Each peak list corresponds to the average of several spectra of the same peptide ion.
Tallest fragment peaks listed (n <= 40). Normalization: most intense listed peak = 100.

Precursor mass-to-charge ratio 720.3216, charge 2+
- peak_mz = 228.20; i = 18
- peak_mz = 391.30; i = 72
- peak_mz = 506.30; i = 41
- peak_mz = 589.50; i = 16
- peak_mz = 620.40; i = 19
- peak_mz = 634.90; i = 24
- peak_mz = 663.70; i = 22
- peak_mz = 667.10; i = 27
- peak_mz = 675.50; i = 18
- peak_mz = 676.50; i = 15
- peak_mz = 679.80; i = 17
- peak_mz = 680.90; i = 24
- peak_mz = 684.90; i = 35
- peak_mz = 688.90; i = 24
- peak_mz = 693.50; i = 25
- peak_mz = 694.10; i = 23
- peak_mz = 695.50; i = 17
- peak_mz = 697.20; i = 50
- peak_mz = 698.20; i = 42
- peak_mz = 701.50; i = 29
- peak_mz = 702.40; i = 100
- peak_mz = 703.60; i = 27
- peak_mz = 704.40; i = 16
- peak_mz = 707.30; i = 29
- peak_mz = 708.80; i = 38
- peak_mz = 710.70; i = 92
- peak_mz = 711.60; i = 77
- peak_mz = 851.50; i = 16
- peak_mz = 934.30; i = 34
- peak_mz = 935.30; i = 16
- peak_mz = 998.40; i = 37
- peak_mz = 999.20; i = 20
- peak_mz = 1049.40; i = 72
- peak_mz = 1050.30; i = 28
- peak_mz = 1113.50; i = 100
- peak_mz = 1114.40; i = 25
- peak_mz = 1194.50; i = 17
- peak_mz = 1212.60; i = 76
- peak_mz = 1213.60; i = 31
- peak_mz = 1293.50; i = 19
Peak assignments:
m/z 391.30: y3 +PFK
m/z 506.30: y4 +D
m/z 851.50: y7 +ESE
m/z 998.40: y8 +M[Oxidation]
m/z 1113.50: y9 +D
m/z 1212.60: y10 +V
m/z 663.70: y11^2+ +N
m/z 228.20: b2 +IN
m/z 934.30: b8
m/z 1049.40: b9 +D
m/z 1293.50: b11 +PF
m/z 1194.50: y10-H2O
m/z 935.30: b8 isotope
m/z 1050.30: b9 isotope
m/z 1114.40: y9 isotope
m/z 1213.60: y10 isotope
Match: INVDM[Oxidation]ESEDPFK, 99%
PTMs: oxidation on M5
Elemental formula: C61H94N14O24S
Calculated monoisotopic mass: 1438.6286 Da
Intensity explained: 44%
Backbone bonds with an ion: 8 of 11
Protein match: Uncharacterized amino-acid permease C15C4.04c (SPBC15C4.04c, O60113)
Protein positions: 529-540
Residues the ladder does not order: E6-E8, P10-F11

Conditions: Taxon: Schizosaccharomyces pombe. Fragmentation: CID. Low-resolution MS/MS; allow 0.5 m/z on fragment masses.